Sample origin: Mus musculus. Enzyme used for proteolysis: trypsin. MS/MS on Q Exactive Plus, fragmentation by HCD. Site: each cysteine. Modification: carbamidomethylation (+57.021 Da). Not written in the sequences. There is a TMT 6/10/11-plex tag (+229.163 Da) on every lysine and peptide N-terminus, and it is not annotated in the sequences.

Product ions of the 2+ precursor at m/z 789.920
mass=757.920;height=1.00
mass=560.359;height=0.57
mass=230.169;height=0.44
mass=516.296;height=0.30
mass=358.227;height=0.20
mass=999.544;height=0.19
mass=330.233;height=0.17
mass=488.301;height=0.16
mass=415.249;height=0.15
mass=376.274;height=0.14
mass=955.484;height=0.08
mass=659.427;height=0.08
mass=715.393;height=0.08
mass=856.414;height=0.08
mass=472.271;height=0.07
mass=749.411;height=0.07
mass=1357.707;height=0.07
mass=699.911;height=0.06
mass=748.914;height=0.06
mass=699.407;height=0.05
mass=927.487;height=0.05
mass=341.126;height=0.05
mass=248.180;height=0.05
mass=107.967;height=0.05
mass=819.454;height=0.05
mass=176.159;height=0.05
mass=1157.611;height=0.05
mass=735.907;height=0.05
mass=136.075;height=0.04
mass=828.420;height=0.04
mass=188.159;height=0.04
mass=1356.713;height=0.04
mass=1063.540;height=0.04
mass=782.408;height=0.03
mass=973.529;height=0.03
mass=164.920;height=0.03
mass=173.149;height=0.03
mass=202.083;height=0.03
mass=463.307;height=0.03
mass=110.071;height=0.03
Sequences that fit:
1) QGTPM[Oxidation]CVPSK, confident, 99%
Modified residues: oxidation on M5 | Formula: C61[13C]8H117N15[15N]2O20S2 | Theoretical neutral mass: 1577.8311 Da | Cleavages seen: 8 of 9 | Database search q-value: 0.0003 | Taxon: Mus musculus | Observed mass: 1577.825 Da
Fragment assignments: 376.27 y1+ +K | 463.31 y2+ +S | 560.36 y3+ +P | 659.43 y4+ +V | 819.45 y5+ +C | 1063.54 y7+ +PM[Oxidation] | 358.23 b1+ +Q | 415.25 b2+ +G | 516.30 b3+ +T | 999.54 y7-CH4SO+ | 1157.61 y9-CH4SO+ | 856.41 b6-CH4SO+ | 955.48 b7-CH4SO+ | 330.23 a1+ | 488.30 a3+ | 757.92 prec-CH4SO++ | 230.17 intact tag